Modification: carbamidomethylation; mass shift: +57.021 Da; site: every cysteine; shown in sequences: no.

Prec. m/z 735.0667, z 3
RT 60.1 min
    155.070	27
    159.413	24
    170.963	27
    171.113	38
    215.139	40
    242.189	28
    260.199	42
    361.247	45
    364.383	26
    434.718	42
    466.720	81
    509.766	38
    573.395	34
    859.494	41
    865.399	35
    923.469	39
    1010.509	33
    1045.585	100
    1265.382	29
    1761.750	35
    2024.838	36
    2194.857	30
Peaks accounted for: y(2) at 260.199 | y(3) at 361.247 | y(5) at 573.395 | y(8) at 859.494 | y(10) at 1045.585 | b(2) at 171.113 | b(9) 2+ at 466.720 | y(2)-H2O at 242.189 | internal-IT at 215.139
Hits:
1. VAGM[Oxidation]AKPNM[Oxidation]IISVNGDVITIK, 90%
Modified residues: oxidation on M4 and oxidation on M9 | Monoisotopic mass: 2202.1752 Da | Intensity explained: 52% | Bond coverage: 7 of 20 | From protein: Fatty acid-binding protein, adipocyte (FABP4, P15090) | Position in protein: 33-53 | Species: Homo sapiens | Order not shown by the fragments: V1-A2, G3-M9, S12-V13, N14-D16, V17-I18, I20-K21

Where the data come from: The sample was sourced from Homo sapiens. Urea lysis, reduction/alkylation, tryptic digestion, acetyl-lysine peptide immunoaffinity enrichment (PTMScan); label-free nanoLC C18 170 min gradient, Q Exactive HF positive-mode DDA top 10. Experimental condition: strain: SGBS; material: differentiating adipocytes (cells); treatment: adipogenic differentiation; extract: acetyl-lysine immunoaffinity enriched peptides. Enzyme used for proteolysis: trypsin. The mass spectrometer was Q Exactive HF.